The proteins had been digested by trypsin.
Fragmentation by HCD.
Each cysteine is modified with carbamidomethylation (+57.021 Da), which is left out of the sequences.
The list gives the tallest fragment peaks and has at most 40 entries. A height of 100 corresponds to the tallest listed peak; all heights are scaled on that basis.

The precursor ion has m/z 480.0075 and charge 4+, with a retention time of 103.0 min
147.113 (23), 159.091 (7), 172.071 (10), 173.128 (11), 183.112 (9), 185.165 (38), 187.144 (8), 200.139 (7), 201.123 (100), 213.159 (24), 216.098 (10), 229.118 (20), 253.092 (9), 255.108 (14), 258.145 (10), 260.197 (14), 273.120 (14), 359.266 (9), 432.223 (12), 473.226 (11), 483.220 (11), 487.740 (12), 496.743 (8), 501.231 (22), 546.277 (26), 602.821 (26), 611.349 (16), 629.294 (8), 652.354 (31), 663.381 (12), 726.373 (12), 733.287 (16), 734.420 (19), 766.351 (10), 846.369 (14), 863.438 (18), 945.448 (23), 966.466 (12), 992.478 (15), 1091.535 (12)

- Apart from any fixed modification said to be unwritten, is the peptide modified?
  Negative.

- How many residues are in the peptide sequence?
  It contains 17 residues.

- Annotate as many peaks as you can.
  147.113 y1 +K; 260.197 y2 +I; 359.266 y3 +V; 611.349 y5 +HD; 726.373 y6 +D; 863.438 y7 +H; 432.223 y7(2+); 992.478 y8 +E; 496.743 y8(2+); 546.277 y9(2+) +V; 602.821 y10(2+) +I; 652.354 y11(2+) +V; 229.118 b2 +DL; 501.231 b5 +GNT; 487.740 y8-H2O(2+); 483.220 b5-H2O; 201.123 a2; 258.145 a3; 172.071 int. GN; 185.165 int. LV-CO; 213.159 int. LV; 216.098 int. NT; 253.092 int. HD; 255.108 int. GNT-H2O; 273.120 int. GNT

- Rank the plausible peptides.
  DLGNTLVIVEHDHDVIK
Assignment confidence: very high, 99%

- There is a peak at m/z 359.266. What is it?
  m/z 359.266 = y3; the last 3 residues (VIK), charge 1+.